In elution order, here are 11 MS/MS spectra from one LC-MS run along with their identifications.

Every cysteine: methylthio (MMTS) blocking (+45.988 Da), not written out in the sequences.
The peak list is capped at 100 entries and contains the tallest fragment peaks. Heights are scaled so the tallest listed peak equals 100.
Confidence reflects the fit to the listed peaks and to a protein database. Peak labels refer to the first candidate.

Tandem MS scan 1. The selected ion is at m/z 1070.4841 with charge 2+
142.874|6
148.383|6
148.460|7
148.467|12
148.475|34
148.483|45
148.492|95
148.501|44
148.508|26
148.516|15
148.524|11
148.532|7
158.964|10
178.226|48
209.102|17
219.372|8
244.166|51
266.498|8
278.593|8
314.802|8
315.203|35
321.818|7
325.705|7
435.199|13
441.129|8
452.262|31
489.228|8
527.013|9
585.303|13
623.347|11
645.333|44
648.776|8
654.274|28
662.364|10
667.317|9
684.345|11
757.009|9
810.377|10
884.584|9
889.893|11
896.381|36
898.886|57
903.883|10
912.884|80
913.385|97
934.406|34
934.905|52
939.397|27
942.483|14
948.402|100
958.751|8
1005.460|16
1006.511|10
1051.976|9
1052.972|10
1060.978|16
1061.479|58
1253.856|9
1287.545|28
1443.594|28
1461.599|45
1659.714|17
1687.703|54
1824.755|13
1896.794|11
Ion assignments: 244.166 = y2, 315.203 = y3, 452.262 = y4, 1005.460 = y20^2, 810.377 = b8, 1287.545 = b13, 1461.599 = b15, 1687.703 = b17, 1824.755 = b18, 912.884 = b18^2, 948.402 = b19^2, 889.893 = y18-H2O^2, 1443.594 = b15-H2O, 903.883 = b18-H2O^2, 939.397 = b19-H2O^2, 1659.714 = a17, 1060.978 = parent-H2O^2, 1061.479 = parent-NH3^2, 209.102 = internal HA, 435.199 = internal PEHA, 913.385 = b18^2 iso1
Assignment: ERGPSPEGSSSSESSPEHAPK as its M+1 isotope [90%]
Taxon: Mus musculus

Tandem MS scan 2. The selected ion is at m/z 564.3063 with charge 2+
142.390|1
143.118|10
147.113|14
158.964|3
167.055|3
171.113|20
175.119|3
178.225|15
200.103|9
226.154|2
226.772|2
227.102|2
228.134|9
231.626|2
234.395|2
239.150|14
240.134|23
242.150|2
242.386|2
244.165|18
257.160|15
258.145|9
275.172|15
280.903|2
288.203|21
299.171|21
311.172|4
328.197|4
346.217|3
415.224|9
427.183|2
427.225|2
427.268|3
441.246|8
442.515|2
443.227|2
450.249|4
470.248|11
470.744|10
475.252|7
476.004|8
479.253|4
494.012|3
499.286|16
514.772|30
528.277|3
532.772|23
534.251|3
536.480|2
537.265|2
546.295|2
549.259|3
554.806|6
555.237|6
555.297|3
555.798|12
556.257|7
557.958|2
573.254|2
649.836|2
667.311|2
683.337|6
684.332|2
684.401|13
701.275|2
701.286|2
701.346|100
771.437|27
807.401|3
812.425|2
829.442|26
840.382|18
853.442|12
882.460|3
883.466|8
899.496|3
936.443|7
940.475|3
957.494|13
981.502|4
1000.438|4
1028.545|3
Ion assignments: 147.113 = y1, 275.172 = y2, 475.252 = y4, 701.346 = y6, 829.442 = y7, 415.224 = y7^2, 957.494 = y8, 479.253 = y8^2, 1028.545 = y9, 514.772 = y9^2, 171.113 = b2, 299.171 = b3, 427.268 = b4, 853.442 = b8, 427.225 = b8^2, 981.502 = b9, 257.160 = y2-H2O, 258.145 = y2-NH3, 683.337 = y6-H2O, 940.475 = y8-NH3, 470.248 = y8-H2O^2, 470.744 = y8-NH3^2, 143.118 = a2, 555.297 = parent-H2O^2, 555.798 = parent-NH3^2, 200.103 = internal AQ, 226.154 = internal KP, 227.102 = internal PE, 328.197 = internal AQK, 427.183 = internal PEAE, 555.237 = internal PEAEQ
Assignment: VAQKPEAEQK [99%]

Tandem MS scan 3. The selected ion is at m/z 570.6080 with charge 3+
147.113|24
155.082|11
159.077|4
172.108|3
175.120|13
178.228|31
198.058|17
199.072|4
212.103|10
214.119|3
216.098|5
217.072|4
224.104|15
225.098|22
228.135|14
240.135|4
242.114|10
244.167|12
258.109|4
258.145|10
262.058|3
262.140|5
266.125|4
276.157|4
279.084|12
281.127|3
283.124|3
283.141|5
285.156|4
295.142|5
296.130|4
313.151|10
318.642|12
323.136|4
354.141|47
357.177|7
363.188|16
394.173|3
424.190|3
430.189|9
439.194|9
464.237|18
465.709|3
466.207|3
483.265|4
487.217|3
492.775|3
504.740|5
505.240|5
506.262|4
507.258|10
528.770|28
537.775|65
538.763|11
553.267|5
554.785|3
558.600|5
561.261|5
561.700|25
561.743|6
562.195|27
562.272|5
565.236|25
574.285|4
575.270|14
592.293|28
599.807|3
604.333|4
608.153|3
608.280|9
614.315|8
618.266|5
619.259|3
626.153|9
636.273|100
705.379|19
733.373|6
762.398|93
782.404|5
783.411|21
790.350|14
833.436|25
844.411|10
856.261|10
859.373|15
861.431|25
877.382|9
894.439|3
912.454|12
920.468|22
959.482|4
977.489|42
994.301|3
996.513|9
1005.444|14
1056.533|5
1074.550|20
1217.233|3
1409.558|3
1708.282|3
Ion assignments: 147.113 = y1, 276.157 = y2, 363.188 = y3, 464.237 = y4, 592.293 = y5, 705.379 = y6, 762.398 = y7, 833.436 = y8, 920.468 = y9, 977.489 = y10, 1074.550 = y11, 537.775 = y11^2, 225.098 = b2, 354.141 = b3, 565.236 = b5, 283.124 = b5^2, 636.273 = b6, 318.642 = b6^2, 790.350 = b8, 877.382 = b9, 439.194 = b9^2, 1005.444 = b11, 258.145 = y2-H2O, 574.285 = y5-H2O, 575.270 = y5-NH3, 959.482 = y10-H2O, 1056.533 = y11-H2O, 528.770 = y11-H2O^2, 618.266 = b6-H2O, 859.373 = b9-H2O, 430.189 = b9-H2O^2, 465.709 = b10-H2O^2, 608.280 = a6, 155.082 = internal PG, 159.077 = internal SA, 212.103 = internal PN, 216.098 = internal GSA, 224.104 = internal PGS-H2O, 242.114 = internal PGS, 283.141 = internal PNA, 313.151 = internal APGS
Assignment: SHEPNAPGSAGIQTSEK [99%]
Taxon: Mus musculus

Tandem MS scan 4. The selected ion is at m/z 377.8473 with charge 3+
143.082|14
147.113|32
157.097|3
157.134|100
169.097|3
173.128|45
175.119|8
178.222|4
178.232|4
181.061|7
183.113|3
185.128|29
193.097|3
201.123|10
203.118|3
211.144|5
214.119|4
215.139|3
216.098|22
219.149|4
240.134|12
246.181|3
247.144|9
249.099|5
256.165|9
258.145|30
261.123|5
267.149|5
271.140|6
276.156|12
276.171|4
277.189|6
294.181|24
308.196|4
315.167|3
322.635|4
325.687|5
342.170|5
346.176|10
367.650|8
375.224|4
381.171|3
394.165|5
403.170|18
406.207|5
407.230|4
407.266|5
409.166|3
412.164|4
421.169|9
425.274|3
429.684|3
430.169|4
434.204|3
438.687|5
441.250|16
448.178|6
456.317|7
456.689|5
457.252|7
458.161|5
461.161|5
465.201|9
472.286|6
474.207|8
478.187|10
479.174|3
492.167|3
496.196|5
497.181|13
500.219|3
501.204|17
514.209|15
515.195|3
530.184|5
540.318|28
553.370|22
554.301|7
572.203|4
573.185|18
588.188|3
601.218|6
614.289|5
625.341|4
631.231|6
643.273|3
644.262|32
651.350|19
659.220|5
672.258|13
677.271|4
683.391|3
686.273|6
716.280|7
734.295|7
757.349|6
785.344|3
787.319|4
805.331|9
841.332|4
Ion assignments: 147.113 = y1, 276.156 = y2, 375.224 = y3, 514.209 = y4, 677.271 = y5, 734.295 = y6, 367.650 = y6^2, 805.331 = y7, 403.170 = y7^2, 438.687 = y8^2, 474.207 = y9^2, 185.128 = b2, 256.165 = b3, 258.145 = y2-H2O, 496.196 = y4-H2O, 497.181 = y4-NH3, 716.280 = y6-H2O, 787.319 = y7-H2O, 394.165 = y7-H2O^2, 429.684 = y8-H2O^2, 465.201 = y9-H2O^2, 157.134 = a2, 214.119 = internal AAA, 271.140 = internal AAAG
Assignment: ALAAAGYDVEK plus an aluminium ion in place of three protons (+23.958 Da), site not determined [90%]

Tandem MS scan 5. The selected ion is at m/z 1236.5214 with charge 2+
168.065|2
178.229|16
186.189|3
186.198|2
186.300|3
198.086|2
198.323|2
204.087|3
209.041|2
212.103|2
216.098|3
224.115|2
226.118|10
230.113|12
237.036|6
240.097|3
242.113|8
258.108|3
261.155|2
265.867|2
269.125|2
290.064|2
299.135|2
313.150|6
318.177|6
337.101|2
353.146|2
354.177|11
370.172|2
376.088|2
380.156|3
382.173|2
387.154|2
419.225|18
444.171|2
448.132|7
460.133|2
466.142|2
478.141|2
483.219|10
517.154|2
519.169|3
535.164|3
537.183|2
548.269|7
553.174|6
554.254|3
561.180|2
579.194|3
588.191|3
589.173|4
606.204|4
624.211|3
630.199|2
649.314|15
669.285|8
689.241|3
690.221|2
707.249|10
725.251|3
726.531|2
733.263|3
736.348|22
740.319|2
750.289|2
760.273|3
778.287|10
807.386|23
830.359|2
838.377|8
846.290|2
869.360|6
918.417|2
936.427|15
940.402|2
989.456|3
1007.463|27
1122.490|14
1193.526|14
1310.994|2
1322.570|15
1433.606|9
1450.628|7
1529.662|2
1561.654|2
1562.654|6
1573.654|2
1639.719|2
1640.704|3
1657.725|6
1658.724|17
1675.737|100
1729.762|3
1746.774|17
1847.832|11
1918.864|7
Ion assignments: 261.155 = y2, 318.177 = y3, 419.225 = y4, 548.269 = y5, 649.314 = y6, 736.348 = y7, 807.386 = y8, 936.427 = y9, 1007.463 = y10, 1122.490 = y11, 1193.526 = y12, 1322.570 = y13, 1450.628 = y14, 1675.737 = y16, 838.377 = y16^2, 1746.774 = y17, 1847.832 = y18, 1918.864 = y19, 237.036 = b2, 466.142 = b4, 553.174 = b5, 624.211 = b6, 918.417 = y9-H2O, 989.456 = y10-H2O, 1433.606 = y14-NH3, 1561.654 = y15-NH3, 1657.725 = y16-H2O, 1658.724 = y16-NH3, 1729.762 = y17-NH3, 448.132 = b4-H2O, 535.164 = b5-H2O, 606.204 = b6-H2O, 707.249 = b7-H2O, 778.287 = b8-H2O, 209.041 = a2, 198.086 = internal QS-H2O, 212.103 = internal TQ-H2O, 216.098 = internal QS, 226.118 = internal PQ, 230.113 = internal TQ, 240.097 = internal QE-H2O, 258.108 = internal QE, 354.177 = internal PQQ, 387.154 = internal EADA, 444.171 = internal QEAD, 483.219 = internal PQQE, 554.254 = internal PQQEA, 669.285 = internal PQQEAD, 1562.654 = y15-NH3 iso1
Assignment: SCTQSATAPQQEADAEASTETGNK as its M+1 isotope [99%]
Taxon: Mus musculus

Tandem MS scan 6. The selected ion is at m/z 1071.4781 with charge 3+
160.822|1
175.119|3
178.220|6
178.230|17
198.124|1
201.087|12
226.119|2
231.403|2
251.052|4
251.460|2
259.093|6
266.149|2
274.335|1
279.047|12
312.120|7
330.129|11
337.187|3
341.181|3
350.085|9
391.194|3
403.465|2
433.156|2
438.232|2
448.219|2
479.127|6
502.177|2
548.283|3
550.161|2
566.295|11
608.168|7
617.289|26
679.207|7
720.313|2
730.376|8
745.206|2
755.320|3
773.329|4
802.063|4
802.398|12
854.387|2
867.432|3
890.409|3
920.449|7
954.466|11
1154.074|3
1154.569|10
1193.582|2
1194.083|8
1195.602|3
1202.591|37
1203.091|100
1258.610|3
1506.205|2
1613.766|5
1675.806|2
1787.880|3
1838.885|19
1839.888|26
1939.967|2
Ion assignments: 175.119 = y1, 391.194 = y3, 617.289 = y5, 730.376 = y6, 867.432 = y7, 954.466 = y8, 1195.602 = y10, 1613.766 = y14, 1838.885 = y16, 1154.074 = y21^2, 1202.591 = y22^2, 279.047 = b2, 350.085 = b3, 479.127 = b4, 608.168 = b5, 679.207 = b6, 1193.582 = y22-H2O^2, 1194.083 = y22-NH3^2, 1258.610 = y23-NH3^2, 251.052 = a2, 266.149 = internal PPA, 312.120 = internal EAE-H2O, 330.129 = internal EAE, 337.187 = internal PPAA, 341.181 = internal PAAT, 438.232 = internal PPAAT, 566.295 = internal PPAATQ, 1154.569 = y21^2 iso1, 1203.091 = y22^2 iso1, 1839.888 = y16 iso1
Assignment: CEAEEAEPPAATQPQTSETQISHLPESER as its M+1 isotope [99%]
Taxon: Mus musculus

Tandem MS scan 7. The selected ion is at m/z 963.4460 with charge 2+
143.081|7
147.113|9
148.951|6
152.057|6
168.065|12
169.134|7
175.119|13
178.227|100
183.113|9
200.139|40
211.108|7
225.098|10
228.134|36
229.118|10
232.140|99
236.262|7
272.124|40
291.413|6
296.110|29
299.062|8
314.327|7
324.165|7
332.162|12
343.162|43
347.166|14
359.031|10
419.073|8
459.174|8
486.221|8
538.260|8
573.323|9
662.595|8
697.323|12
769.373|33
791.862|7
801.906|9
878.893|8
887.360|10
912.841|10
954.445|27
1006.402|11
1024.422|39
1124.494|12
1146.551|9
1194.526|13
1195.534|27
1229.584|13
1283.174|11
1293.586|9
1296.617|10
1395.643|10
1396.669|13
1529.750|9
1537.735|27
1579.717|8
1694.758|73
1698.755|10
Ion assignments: 147.113 = y1, 296.110 = y2, 459.174 = y3, 887.360 = y7, 1024.422 = y8, 1194.526 = y10, 1293.586 = y11, 791.862 = y14^2, 228.134 = b2, 343.162 = b3, 1006.402 = y8-H2O, 211.108 = b2-NH3, 200.139 = a2, 1195.534 = y10 iso1
Assignment: NLDSTTVAVHGEEIYCK as its M+1 isotope [99%]
Taxon: Mus musculus

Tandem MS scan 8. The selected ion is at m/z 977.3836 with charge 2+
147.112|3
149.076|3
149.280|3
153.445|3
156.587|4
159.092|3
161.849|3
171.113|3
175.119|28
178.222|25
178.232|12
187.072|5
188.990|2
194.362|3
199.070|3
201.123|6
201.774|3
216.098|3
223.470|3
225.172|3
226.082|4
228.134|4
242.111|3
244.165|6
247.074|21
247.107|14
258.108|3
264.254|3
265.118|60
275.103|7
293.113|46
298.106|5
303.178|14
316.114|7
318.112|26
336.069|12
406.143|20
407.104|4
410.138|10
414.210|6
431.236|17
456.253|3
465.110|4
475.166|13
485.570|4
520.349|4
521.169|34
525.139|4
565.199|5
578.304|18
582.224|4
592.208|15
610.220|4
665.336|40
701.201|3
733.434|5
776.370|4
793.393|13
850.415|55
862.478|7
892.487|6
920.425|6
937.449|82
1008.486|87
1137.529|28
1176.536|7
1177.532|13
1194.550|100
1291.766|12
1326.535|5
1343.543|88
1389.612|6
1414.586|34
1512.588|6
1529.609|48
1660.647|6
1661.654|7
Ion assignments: 175.119 = y1, 303.178 = y2, 431.236 = y3, 578.304 = y4, 665.336 = y5, 793.393 = y6, 850.415 = y7, 937.449 = y8, 1008.486 = y9, 1137.529 = y10, 1194.550 = y11, 1343.543 = y12, 1414.586 = y13, 1529.609 = y14, 1660.647 = y15, 293.113 = b2, 610.220 = b5, 414.210 = y3-NH3, 776.370 = y6-NH3, 920.425 = y8-NH3, 1176.536 = y11-H2O, 1177.532 = y11-NH3, 1512.588 = y14-NH3, 275.103 = b2-H2O, 406.143 = b3-H2O, 521.169 = b4-H2O, 592.208 = b5-H2O, 265.118 = a2, 582.224 = a5, 187.072 = internal DA, 216.098 = internal QS, 247.074 = internal MD, 258.108 = internal GEA, 318.112 = internal MDA, 336.069 = internal DAC, 407.104 = internal ACGE, 410.138 = internal YMD, 1661.654 = y15 iso1
Assignment: EYMDACGEASGQSFQQR as its M+1 isotope [99%]
Taxon: Mus musculus

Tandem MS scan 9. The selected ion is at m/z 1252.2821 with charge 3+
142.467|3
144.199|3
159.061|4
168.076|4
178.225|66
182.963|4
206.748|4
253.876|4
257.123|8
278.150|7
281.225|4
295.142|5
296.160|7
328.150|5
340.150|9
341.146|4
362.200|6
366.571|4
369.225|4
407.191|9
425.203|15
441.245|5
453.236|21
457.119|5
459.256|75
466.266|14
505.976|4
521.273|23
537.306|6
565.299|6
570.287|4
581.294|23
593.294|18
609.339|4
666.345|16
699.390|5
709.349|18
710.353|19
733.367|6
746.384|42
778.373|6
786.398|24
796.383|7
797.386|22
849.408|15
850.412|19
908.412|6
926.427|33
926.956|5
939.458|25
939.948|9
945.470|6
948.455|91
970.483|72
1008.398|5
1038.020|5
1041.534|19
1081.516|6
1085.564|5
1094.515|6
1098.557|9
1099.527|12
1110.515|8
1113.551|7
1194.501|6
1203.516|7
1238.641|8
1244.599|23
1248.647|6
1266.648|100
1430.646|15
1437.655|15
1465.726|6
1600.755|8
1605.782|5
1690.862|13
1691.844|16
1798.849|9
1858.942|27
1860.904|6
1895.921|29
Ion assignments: 362.200 = y3, 459.256 = y4, 786.398 = y7, 970.483 = y9, 1099.527 = y10, 1430.646 = y13, 1600.755 = y15, 1798.849 = y17, 1895.921 = y18, 948.455 = y18^2, 1244.599 = y24^2, 521.273 = b6, 746.384 = b9, 1041.534 = b12, 1098.557 = b13, 1266.648 = b15, 1858.942 = b21, 441.245 = y4-H2O, 570.287 = y5-H2O, 1081.516 = y10-H2O, 939.458 = y18-H2O^2, 939.948 = y18-NH3^2, 1248.647 = b15-H2O, 278.150 = internal PPT-H2O, 296.160 = internal PPT, 328.150 = internal PTE, 425.203 = internal PPTE, 466.266 = internal PPTGL, 537.306 = internal PPTGLA, 593.294 = internal PAPPTE
Assignment: GPAPPTGPAPPTGPAPPTEPAPPTGLAEMEPSPTEPSQK as its M+1 isotope [90%]
Taxon: Mus musculus

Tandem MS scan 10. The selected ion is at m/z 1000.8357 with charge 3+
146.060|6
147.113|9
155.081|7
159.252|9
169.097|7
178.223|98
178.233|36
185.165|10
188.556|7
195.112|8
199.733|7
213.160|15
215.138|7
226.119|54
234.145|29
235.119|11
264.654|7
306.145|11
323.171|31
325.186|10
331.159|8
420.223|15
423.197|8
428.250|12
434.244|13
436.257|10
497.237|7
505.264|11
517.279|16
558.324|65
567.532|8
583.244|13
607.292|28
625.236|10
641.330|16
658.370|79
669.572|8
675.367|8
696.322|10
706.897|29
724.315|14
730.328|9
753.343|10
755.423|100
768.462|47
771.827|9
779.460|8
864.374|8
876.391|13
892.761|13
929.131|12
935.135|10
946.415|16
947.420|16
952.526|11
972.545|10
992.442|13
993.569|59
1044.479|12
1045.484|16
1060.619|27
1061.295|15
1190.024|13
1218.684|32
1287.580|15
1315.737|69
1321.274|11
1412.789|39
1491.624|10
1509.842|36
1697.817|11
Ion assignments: 147.113 = y1, 234.145 = y2, 558.324 = y6, 768.462 = y8, 993.569 = y10, 1218.684 = y12, 1315.737 = y13, 658.370 = y13^2, 1412.789 = y14, 706.897 = y14^2, 1509.842 = y15, 755.423 = y15^2, 864.374 = b8, 155.081 = internal GP, 195.112 = internal PP, 226.119 = internal PQ, 323.171 = internal PQP, 325.186 = internal PGAV, 420.223 = internal PQPP, 436.257 = internal PQPL, 517.279 = internal PQPPP
Assignment: YSGEEGLQTWGGPQPPPPQPQPLPGAVSK as its M+1 isotope [90%]
Taxon: Mus musculus

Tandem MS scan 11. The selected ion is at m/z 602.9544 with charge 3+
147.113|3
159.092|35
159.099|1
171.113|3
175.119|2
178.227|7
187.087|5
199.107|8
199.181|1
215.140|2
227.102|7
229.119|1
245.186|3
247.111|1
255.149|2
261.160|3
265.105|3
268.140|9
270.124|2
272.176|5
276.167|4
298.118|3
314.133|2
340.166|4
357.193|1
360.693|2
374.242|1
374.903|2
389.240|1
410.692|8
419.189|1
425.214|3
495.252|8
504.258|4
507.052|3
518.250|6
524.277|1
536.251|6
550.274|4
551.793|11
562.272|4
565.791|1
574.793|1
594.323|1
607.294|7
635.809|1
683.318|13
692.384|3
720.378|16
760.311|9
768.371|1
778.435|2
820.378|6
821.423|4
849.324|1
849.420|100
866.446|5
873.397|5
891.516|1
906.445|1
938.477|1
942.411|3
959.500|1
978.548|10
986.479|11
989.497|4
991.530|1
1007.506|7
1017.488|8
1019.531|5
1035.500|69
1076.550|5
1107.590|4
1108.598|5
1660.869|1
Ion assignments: 175.119 = y1, 276.167 = y2, 536.251 = y4, 683.318 = y5, 820.378 = y6, 410.692 = y6^2, 419.189 = b3, 760.311 = b6, 873.397 = b7, 986.479 = b8, 562.272 = b9^2, 635.809 = b10^2
Assignment: CLRPEDILHFMETR as its M+1 isotope [90%]
Taxon: Mus musculus

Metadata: In terms of species, the sample is from Mus musculus. Anti-FLAG M2 co-immunoprecipitation from nuclear extracts of Tbl1x-3xFlag trophoblast stem cells; on-bead trypsin/LysC digestion; nano RSLC coupled to Orbitrap Fusion Lumos or Q Exactive HF. Digestion of the proteins employed trypsin. Fragmented by HCD.